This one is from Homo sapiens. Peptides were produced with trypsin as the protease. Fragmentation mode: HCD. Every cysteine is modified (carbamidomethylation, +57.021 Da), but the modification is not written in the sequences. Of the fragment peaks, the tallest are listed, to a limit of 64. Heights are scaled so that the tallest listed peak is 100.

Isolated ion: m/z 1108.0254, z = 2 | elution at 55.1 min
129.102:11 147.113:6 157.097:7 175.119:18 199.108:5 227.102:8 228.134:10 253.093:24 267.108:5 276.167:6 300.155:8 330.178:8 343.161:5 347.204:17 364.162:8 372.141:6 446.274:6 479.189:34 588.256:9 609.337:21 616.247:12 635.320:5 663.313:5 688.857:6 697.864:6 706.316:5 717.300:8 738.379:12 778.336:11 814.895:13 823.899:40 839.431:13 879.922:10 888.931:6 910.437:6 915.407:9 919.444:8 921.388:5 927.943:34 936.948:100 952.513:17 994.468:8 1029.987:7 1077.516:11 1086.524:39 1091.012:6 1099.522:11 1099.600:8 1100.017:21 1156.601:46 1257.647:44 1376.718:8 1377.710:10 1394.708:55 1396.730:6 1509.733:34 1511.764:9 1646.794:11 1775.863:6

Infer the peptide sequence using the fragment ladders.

The precursor ion at m/z 1108.0254 carries charge 2+, so its neutral mass is 2214.036 Da.

y-ion series, C-terminus onward, starting at 19.018 (water plus a proton):
y1 175.119: +156.101 = R
y2 276.167: +101.048 = T
y3 347.204: +71.037 = A
y4 446.274: +99.070 = V
y5 609.337: +163.063 = Y
y6 738.379: +129.042 = E
y7 839.431: +101.052 = T
y8 952.513: +113.082 = L/I
y10 1156.601: +204.088 = possibly F + G (order not shown)
y11 1257.647: +101.046 = T
y12 1394.708: +137.061 = H
y13 1509.733: +115.025 = D
y14 1646.794: +137.061 = H
Final y -> MH+: 568.25 = an unassigned stretch

b ladder, read from the N-terminal end, beginning with a proton (1.007):
b? 157.097: +156.090 = possibly R, or G + V (order not shown)
b? 228.134: +71.037 = A
b? 343.161: +115.027 = D
b? 706.316: +363.155 = an unassigned stretch

The complement of y 1646.794 lies 226.10 from b 343.161: possibly E + P (order not shown)

That gives {156.090}AD{226.10}HDHT{204.088}LTEYVATR; these steps do not settle the rest. L is written for L/I.

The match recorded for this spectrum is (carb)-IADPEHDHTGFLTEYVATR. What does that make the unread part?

Gap 156.090 -> (carb)-I (156.090)
Gap 226.10 -> PE (226.095)
Gap 204.088 -> GF (204.090)
Peptide mass: 2214.034 Da (calculated).

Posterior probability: 99%
Peak assignments: y1 = 175.119; y2 = 276.167; y3 = 347.204; y4 = 446.274; y5 = 609.337; y6 = 738.379; y7 = 839.431; y8 = 952.513; y10 = 1156.601; y11 = 1257.647; y12 = 1394.708; y12²⁺ = 697.864; y13 = 1509.733; y14 = 1646.794; y14²⁺ = 823.899; y16²⁺ = 936.948; y17²⁺ = 994.468; y18²⁺ = 1029.987; b1 = 157.097; b2 = 228.134; b3 = 343.161; b6 = 706.316; y3-NH3 = 330.178; y12-H2O²⁺ = 688.857; y14-H2O²⁺ = 814.895; y16-H2O²⁺ = 927.943; a1 = 129.102; prec-NH3²⁺ = 1099.522; internal-PE-CO = 199.108; internal-PE = 227.102; internal-HD = 253.093; internal-EH = 267.108; internal-PEH = 364.162; internal-DPEH = 479.189; internal-PEHDH = 616.247; internal-PEHDHT = 717.300; prec-NH3²⁺ M+1 = 1100.017